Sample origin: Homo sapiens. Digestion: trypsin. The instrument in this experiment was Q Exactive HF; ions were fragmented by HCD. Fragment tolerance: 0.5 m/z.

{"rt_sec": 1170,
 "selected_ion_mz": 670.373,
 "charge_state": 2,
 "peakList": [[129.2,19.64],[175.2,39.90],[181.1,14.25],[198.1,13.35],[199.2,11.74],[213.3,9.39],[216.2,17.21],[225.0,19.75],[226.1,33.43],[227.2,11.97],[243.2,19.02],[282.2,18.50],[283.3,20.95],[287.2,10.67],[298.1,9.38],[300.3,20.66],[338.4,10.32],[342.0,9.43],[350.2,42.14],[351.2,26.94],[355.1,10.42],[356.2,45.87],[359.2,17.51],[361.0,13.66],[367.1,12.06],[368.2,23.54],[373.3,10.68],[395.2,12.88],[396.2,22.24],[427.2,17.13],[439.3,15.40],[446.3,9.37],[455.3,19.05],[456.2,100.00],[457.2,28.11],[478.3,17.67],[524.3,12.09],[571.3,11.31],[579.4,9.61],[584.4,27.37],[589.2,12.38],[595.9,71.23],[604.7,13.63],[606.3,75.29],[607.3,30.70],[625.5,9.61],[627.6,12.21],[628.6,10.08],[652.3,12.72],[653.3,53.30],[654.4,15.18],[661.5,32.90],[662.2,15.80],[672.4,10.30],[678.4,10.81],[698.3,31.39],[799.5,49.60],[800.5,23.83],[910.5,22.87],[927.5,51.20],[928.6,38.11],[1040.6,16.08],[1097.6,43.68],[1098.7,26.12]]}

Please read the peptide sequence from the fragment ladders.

The precursor at m/z 670.373 with charge 2+ has a neutral mass of 1338.731 Da.

y series, C-terminal residue first, counted from water plus a proton (19.018):
y1 175.2: +156.2 = R
y3 359.2: +184.0 = a gap that may be A + L/I, or P + S (this step gives no order)
y4 456.2: +97.0 = P
y5 584.4: +128.2 = K/Q
y6 698.3: +113.9 = N
y7 799.5: +101.2 = T
y8 927.5: +128.0 = K/Q
y9 1040.6: +113.1 = L/I
y10 1097.6: +57.0 = G
Remainder from the last y ion to MH+: 242.1 = a gap that may be E + L/I, or K/Q + N (this step gives no order)

What the steps support is <gap 242.1>GL(K/Q)TN(K/Q)P<gap 184.0>R; they leave the rest open. Any L could be I.

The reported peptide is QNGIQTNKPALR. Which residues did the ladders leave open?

242.1 = QN (calculated 242.102)
184.0 = AL (calculated 184.121)
The peptide's calculated mass is 1338.737 Da.

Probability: 99%
Peak labels:
ion	m/z
y1	175.2
y3	359.2
y4	456.2
y5	584.4
y6	698.3
y6 2+	350.2
y7	799.5
y8	927.5
y9	1040.6
y10	1097.6
y11 2+	606.3
b2	243.2
y4-NH3	439.3
y8-NH3	910.5
b2-H2O	225.0
b2-NH3	226.1
b3-H2O	282.2
b4-H2O	395.2
b4-NH3	396.2
b5-NH3	524.3
p-H2O 2+	661.5
y4 13C	457.2
y7 13C	800.5
y8 13C	928.6
y10 13C	1098.7